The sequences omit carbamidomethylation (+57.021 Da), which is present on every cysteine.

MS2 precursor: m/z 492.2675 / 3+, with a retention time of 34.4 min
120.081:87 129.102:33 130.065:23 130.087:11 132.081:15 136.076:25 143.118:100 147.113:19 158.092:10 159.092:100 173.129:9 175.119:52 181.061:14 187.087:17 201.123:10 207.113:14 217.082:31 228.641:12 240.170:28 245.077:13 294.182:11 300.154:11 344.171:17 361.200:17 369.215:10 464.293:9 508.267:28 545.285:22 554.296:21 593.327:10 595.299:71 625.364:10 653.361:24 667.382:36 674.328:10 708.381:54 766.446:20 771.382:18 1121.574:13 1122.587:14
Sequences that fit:
1. KYILWPEICPR - 0.90
Modified residues: only the fixed ones; Calculated mass: 1473.7802 Da; Precursor error: +0.3 ppm; Share of listed intensity explained: 23%; Bonds covered: 4 of 10; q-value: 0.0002; Measured neutral mass: 1473.781 Da; Order not fixed by the main ion series: K1-W5, I8-P10
Fragment matches:
ion	m/z
y1	175.119
y4	545.285
y5	674.328
y6	771.382
y1-NH3	158.092
immonium Y	136.076
immonium W	159.092

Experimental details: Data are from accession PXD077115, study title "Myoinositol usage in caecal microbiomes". Organism: Gallus gallus. Sample conditions: material: enrichment culture cell pellet from caecal digesta; treatment: 13C-labelled myo-inositol, 1 mM; dose: 1 mM; time: 8 hour incubation; medium: anaerobic minimal medium, 39 °C. Proteins were cut into peptides with trypsin. Which instrument and fragmentation? Q Exactive HF and HCD.